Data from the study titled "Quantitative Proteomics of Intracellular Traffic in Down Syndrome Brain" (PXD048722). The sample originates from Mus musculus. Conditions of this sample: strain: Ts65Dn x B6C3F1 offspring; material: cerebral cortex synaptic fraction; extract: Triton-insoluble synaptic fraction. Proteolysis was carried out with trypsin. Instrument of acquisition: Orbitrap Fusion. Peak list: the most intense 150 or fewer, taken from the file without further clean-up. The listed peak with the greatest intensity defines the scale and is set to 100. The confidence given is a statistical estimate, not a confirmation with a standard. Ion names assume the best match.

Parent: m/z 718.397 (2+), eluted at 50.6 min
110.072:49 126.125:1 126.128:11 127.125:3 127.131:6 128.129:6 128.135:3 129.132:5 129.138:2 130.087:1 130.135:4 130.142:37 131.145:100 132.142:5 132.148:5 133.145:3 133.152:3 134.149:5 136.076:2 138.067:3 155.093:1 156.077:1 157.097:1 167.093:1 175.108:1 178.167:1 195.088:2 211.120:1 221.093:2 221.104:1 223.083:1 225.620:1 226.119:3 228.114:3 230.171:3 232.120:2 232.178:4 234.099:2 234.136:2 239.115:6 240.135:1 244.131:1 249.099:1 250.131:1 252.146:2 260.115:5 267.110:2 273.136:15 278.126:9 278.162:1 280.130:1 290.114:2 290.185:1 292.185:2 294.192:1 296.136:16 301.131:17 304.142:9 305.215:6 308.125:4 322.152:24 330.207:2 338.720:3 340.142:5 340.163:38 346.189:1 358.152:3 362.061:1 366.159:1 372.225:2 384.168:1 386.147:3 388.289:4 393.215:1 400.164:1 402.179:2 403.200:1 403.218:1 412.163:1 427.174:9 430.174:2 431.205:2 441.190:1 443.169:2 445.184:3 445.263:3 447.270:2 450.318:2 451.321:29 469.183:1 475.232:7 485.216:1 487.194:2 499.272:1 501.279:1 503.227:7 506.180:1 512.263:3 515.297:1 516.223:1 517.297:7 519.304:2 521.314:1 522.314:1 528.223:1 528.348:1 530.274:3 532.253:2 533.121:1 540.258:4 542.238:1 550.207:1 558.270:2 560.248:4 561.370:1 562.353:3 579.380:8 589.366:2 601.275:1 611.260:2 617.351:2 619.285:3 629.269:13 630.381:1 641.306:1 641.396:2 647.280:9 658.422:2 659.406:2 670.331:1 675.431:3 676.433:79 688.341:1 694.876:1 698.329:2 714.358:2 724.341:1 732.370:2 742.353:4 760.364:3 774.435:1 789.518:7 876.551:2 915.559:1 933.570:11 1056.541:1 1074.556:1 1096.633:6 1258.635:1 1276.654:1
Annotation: 451.321: y(1), 579.380: y(2), 676.433: y(3), 789.518: y(4), 876.551: y(5), 933.570: y(6), 1096.633: y(7), 617.351: y(8)^2+, 340.163: b(3), 503.227: b(4), 560.248: b(5), 647.280: b(6), 760.364: b(7), 561.370: y(2)-H2O, 562.353: y(2)-NH3, 658.422: y(3)-H2O, 659.406: y(3)-NH3, 915.559: y(6)-H2O, 322.152: b(3)-H2O, 485.216: b(4)-H2O, 542.238: b(5)-H2O, 629.269: b(6)-H2O, 742.353: b(7)-H2O, 175.108: a(2), 475.232: a(4), 532.253: a(5), 619.285: a(6), 732.370: a(7), 211.120: internal-TH-CO, 221.093: internal-YG, 221.104: internal-TH-H2O, 226.119: internal-PQ, 239.115: internal-TH, 273.136: internal-HY-CO, 290.114: internal-YGS-H2O, 301.131: internal-HY, 308.125: internal-YGS, 358.152: internal-HYG, 384.168: internal-THY-H2O, 402.179: internal-THY, 445.184: internal-HYGS, 110.072: imm H, 136.076: imm Y, 305.215: intact tag, 126.125: tag reporter, 126.128: tag reporter, 127.125: tag reporter, 127.131: tag reporter, 128.129: tag reporter, 128.135: tag reporter, 129.132: tag reporter, 129.138: tag reporter, 130.135: tag reporter, 130.142: tag reporter, 131.145: tag reporter, 132.142: tag reporter, 132.148: tag reporter, 133.145: tag reporter, 133.152: tag reporter, 134.149: tag reporter
Sequence: TTHYGSLPQK(+304.21)
Conf.: secure
Modified residues: a TMTpro tag on K10 | Molecular formula: C58[13C]7H103N15[15N]2O19 | Calculated mass: 1434.7792 Da | Bonds covered: 8 of 9 | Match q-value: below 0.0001 | Taxon: Mus musculus | Neutral mass: 1434.779 Da | Stretches of unproven order: none